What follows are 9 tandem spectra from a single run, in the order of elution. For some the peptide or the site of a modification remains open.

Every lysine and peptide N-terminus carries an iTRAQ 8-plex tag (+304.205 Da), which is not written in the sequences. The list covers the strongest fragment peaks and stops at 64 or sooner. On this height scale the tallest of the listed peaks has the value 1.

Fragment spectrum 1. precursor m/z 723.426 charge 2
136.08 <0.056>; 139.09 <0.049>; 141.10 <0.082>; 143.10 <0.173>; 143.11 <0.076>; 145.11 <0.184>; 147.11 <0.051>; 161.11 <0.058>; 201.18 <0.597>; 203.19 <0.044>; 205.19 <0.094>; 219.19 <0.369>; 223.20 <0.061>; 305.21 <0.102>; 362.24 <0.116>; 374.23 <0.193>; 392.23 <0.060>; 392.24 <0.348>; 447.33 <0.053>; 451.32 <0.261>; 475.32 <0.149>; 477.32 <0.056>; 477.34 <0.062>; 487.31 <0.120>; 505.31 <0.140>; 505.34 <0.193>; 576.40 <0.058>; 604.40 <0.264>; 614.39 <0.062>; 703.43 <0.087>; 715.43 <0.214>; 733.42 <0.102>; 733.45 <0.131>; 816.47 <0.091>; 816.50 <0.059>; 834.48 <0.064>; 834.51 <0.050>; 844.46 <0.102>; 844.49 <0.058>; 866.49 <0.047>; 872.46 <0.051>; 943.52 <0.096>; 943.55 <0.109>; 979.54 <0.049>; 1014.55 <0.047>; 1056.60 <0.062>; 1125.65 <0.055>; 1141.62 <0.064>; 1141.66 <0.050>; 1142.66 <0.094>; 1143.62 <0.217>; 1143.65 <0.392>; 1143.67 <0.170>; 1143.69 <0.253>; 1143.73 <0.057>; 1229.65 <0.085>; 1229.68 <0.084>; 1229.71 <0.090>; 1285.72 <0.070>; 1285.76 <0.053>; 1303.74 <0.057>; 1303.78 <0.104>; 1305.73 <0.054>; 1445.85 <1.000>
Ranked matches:
1. GLVEYEK (confidence 0.90)
Modified residues: only the fixed ones
Chemical formula: C52[13C]14H108N14[15N]2O19
Matched intensity: 23%
Source protein: Iron-dependent repressor (TEU_05040, A0A097QTD7)
Location: 55-61
Ions assigned:
1445.85 → precursor
451.32 → y(1)
475.32 → b(2)
362.24 → b(1)
305.21 → tag ion
703.43 → b(4)
136.08 → Imm-Y
447.33 → a(2)
872.46 → y(4)
866.49 → b(5)

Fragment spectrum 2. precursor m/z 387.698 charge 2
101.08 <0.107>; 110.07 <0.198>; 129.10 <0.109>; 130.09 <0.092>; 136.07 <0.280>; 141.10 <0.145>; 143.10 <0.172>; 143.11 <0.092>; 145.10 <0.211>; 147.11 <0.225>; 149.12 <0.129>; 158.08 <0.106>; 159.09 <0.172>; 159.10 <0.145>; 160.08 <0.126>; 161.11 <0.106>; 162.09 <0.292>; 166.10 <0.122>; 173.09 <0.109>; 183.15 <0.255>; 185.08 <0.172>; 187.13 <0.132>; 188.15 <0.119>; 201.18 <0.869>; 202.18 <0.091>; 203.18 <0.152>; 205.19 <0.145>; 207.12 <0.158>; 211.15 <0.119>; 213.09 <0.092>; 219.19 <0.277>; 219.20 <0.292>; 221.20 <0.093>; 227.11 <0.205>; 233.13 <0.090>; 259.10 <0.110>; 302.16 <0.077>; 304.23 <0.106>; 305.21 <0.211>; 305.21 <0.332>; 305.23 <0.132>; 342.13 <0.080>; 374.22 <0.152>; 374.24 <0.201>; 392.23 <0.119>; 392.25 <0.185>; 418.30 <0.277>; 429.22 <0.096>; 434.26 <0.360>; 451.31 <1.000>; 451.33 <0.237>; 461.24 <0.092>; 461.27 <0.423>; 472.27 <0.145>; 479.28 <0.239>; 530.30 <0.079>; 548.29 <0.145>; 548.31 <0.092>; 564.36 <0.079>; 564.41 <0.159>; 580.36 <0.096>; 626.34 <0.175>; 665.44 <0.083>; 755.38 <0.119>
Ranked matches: no confident match

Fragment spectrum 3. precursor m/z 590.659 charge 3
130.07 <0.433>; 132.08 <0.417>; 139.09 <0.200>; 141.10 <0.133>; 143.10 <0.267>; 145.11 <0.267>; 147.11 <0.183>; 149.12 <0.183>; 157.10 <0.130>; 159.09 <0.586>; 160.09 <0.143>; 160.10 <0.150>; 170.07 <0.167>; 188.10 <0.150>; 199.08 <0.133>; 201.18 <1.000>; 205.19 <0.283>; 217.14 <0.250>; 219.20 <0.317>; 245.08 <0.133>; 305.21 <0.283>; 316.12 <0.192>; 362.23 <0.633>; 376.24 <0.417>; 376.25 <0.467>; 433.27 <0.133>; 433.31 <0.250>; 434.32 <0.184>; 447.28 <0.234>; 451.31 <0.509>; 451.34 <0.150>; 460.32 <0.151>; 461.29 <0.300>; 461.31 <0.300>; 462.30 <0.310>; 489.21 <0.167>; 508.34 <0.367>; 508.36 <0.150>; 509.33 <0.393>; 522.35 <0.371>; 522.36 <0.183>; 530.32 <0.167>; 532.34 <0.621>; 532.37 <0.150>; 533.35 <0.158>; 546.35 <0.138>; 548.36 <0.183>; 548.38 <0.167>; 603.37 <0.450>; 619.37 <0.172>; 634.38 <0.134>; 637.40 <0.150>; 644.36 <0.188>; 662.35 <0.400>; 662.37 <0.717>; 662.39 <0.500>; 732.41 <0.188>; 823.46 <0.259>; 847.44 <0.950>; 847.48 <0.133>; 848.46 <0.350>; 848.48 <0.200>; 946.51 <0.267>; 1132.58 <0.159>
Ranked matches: not identified

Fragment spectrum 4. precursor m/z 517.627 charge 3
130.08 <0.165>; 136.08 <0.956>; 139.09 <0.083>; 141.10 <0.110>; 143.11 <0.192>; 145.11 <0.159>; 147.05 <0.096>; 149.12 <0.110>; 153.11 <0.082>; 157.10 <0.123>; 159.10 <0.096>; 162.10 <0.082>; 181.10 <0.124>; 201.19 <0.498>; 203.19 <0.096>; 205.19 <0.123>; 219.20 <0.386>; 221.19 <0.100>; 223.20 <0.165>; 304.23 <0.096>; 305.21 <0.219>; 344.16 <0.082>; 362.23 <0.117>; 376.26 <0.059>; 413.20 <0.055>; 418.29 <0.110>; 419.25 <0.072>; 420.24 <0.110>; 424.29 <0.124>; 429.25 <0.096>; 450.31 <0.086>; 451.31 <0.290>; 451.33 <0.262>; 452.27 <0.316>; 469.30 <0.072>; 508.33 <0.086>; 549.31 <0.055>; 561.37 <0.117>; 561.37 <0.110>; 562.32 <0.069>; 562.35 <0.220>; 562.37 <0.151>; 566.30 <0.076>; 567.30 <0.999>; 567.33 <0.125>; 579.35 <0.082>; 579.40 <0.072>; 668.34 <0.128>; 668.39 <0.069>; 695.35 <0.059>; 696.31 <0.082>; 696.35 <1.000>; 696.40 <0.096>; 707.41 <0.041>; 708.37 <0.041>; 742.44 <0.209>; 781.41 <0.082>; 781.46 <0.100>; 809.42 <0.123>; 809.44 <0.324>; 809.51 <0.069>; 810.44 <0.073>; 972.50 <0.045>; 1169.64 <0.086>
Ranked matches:
1. FDELYQK (confidence 0.90)
Modified residues: only the fixed ones
Chemical formula: C58[13C]14H111N15[15N]2O20
Matched intensity: 48%
Source protein: Peptidase S8/S53 domain-containing protein (TEU_06030, A0A097QTW9)
Location: 1182-1188
Ions assigned:
696.35 → b(3)
567.30 → b(2)
136.08 → Imm-Y
809.44 → b(4)
452.27 → b(1)
451.31 → y(1)
562.35 → y(2)-NH3
305.21 → tag ion
742.44 → y(3)
668.34 → a(3)
424.29 → a(1)
561.37 → y(2)-H2O
810.44 → b(4) M+1
579.40 → y(2)
549.31 → b(2)-H2O
972.50 → b(5)

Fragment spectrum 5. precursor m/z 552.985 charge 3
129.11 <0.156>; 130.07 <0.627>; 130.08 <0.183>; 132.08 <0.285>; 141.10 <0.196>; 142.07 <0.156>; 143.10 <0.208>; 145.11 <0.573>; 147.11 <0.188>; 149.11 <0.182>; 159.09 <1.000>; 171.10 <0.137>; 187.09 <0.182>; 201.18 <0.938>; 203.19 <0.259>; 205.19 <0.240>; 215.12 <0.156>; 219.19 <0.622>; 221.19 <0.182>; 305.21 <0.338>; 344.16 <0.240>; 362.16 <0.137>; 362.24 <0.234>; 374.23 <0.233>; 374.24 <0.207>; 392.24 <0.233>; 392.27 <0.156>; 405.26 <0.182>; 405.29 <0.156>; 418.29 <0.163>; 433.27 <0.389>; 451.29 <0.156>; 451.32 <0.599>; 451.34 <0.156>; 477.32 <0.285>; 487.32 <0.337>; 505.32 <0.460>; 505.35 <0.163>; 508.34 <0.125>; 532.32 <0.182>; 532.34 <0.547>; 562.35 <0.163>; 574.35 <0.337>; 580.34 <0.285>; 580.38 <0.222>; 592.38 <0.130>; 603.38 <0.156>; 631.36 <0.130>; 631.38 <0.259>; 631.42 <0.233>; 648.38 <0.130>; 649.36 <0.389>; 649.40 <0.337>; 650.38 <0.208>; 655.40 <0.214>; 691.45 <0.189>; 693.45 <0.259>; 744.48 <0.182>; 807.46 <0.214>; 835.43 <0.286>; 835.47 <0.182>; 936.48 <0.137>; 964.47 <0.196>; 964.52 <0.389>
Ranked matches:
1. SLSGWELEK (confidence 0.95)
Modified residues: only the fixed ones
Chemical formula: C61[13C]14H121N17[15N]2O22
Matched intensity: 32%
Source protein: Uncharacterized protein (TEU_01565, A0A097QRQ2)
Location: 121-129
Ions assigned:
159.09 → Imm-W
451.32 → y(1)
505.32 → b(2)
964.52 → b(6)
305.21 → tag ion
487.32 → b(2)-H2O
574.35 → b(3)-H2O
649.40 → b(4)
477.32 → a(2)
631.38 → b(4)-H2O
693.45 → y(3)
392.24 → b(1)
580.38 → y(2)
835.47 → b(5)
562.35 → y(2)-H2O
592.38 → b(3)

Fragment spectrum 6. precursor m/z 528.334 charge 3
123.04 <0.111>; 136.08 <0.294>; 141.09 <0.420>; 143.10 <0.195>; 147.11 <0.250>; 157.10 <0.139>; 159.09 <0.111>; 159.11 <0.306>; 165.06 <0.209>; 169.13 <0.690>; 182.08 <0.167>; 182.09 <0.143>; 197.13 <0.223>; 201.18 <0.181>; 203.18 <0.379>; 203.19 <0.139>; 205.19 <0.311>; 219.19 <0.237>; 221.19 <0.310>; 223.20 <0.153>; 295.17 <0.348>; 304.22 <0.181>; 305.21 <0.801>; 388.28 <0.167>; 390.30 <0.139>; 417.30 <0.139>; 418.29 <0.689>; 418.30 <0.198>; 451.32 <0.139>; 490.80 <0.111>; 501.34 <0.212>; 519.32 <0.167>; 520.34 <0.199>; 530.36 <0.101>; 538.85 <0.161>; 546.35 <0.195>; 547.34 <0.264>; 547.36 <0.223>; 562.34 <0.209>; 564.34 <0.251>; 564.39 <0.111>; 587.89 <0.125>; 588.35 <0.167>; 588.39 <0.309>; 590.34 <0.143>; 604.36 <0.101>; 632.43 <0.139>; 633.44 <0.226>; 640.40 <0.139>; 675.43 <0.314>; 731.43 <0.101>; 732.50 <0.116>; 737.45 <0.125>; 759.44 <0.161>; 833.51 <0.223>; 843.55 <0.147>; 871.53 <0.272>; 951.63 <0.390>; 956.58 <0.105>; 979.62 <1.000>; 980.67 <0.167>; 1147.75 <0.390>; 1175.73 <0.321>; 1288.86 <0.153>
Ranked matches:
1. IEKPVILY (confidence 0.90)
Modified residues: only the fixed ones
Chemical formula: C62[13C]14H127N15[15N]2O18
Matched intensity: 34%
Source protein: UspA domain-containing protein (TEU_07115, A0A097QUG0)
Location: 174-181
Ions assigned:
979.62 → b(3)
305.21 → tag ion
951.63 → a(3)
1147.75 → a(5)
295.17 → y(2)
1175.73 → b(5)
588.39 → b(5)++
136.08 → Imm-Y
547.34 → b(2)
418.30 → b(1)
182.08 → y(1)
519.32 → a(2)
538.85 → b(4)++
1288.86 → b(6)
390.30 → a(1)
604.36 → y(5)

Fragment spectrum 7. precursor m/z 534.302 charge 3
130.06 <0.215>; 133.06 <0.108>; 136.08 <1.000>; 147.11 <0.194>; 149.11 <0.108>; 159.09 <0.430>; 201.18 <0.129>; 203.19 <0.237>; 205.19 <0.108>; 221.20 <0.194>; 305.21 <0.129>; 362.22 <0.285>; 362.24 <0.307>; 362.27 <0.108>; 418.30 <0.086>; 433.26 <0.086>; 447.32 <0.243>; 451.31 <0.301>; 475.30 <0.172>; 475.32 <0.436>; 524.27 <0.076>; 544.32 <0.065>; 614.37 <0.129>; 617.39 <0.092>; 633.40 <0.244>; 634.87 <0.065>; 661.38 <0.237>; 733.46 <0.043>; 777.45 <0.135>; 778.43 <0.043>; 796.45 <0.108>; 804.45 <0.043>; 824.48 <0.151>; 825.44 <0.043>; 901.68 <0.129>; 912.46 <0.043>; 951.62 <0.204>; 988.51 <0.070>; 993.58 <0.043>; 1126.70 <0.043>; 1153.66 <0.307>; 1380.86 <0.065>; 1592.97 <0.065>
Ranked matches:
1. GLWYYYK (confidence 0.95)
Modified residues: only the fixed ones
Chemical formula: C66[13C]14H113N15[15N]2O17
Matched intensity: 53%
Source protein: tRNA(Met) cytidine acetyltransferase TmcA (tmcA, A0A097QUZ5)
Location: 800-806
Ions assigned:
136.08 → Imm-Y
475.32 → b(2)
159.09 → Imm-W
362.24 → b(1)
451.31 → y(1)
633.40 → a(3)
447.32 → a(2)
661.38 → b(3)
824.48 → b(4)
777.45 → y(3)
305.21 → tag ion
614.37 → y(2)
796.45 → a(4)

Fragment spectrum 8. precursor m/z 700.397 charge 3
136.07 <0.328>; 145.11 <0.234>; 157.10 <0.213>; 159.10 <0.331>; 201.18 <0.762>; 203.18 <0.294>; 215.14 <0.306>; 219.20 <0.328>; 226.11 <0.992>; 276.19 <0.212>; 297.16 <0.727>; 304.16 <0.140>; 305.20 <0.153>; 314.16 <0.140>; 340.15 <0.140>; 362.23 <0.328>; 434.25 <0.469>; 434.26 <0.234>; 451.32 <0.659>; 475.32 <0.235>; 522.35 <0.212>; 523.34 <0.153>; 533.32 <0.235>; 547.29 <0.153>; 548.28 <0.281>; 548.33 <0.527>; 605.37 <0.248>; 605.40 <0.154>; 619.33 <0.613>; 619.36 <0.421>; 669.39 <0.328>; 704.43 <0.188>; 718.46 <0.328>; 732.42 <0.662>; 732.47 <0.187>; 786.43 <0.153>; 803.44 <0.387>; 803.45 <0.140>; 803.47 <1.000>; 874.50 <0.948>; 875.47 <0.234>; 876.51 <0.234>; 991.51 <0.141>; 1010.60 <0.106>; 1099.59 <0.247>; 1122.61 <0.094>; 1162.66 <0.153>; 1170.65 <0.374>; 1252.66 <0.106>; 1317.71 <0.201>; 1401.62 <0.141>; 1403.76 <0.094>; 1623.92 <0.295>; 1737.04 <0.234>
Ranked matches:
1. ENALAAPQAFLM[Oxidation]AK (confidence 0.99)
Modified residues: oxidation on M12
Chemical formula: C80[13C]14H155N23[15N]2O26S
Matched intensity: 35%
Source protein: Peptide transporter (TEU_03455, A0A097QSL4)
Location: 471-484
Ions assigned:
874.50 → b(6)
297.16 → internal-APQ
732.42 → b(4)
451.32 → y(1)
619.33 → b(3)
1170.65 → b(9)
669.39 → y(3)
548.28 → b(2)
1099.59 → b(8)
434.26 → b(1)
522.35 → y(2)
1317.71 → b(10)
704.43 → a(4)
786.43 → b(5)-NH3
803.45 → b(5)

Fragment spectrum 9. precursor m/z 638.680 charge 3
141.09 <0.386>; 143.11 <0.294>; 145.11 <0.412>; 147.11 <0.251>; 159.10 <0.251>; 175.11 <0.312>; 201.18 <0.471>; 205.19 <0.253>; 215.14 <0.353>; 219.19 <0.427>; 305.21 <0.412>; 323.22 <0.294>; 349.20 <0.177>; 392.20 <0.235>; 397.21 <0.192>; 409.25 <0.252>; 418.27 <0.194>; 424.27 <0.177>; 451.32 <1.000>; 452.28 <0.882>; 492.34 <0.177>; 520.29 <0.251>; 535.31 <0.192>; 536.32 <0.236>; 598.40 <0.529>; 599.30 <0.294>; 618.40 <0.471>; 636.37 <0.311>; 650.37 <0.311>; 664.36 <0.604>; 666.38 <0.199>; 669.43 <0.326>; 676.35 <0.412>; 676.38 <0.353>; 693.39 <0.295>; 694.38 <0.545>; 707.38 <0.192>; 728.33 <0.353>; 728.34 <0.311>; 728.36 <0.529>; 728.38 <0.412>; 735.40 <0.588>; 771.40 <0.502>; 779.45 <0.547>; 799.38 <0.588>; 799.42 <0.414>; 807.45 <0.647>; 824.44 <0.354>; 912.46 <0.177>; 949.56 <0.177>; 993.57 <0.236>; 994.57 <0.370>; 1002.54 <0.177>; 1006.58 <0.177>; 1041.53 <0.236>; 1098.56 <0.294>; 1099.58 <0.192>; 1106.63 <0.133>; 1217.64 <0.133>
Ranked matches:
1. FM[Oxidation]EAIEGFAFK (confidence 0.98)
Modified residues: oxidation on M2
Chemical formula: C76[13C]14H136N18[15N]2O23S
Matched intensity: 35%
Source protein: Uncharacterized protein (TEU_06970, A0A097QUE1)
Location: 36-46
Ions assigned:
451.32 → y(1)
452.28 → b(1)
664.36 → b(3)-CH4SO
735.40 → b(4)-CH4SO
799.38 → b(4)
598.40 → y(2)
728.36 → b(3)
771.40 → a(4)
305.21 → tag ion
669.43 → y(3)
599.30 → b(2)
1098.56 → b(7)
1041.53 → b(6)
912.46 → b(5)
1002.54 → y(6)

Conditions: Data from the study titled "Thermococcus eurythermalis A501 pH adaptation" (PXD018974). Species of origin: Thermococcus eurythermalis. Sample details: strain: A501; material: cells; medium: Thermococcales rich medium; time: mid-exponential phase; mixed conditions: pH 4, pH 7 (control), pH 9; genome: CP008887-CP008888. The enzyme used for digestion was trypsin. The mass spectrometer used for acquisition was TripleTOF 5600.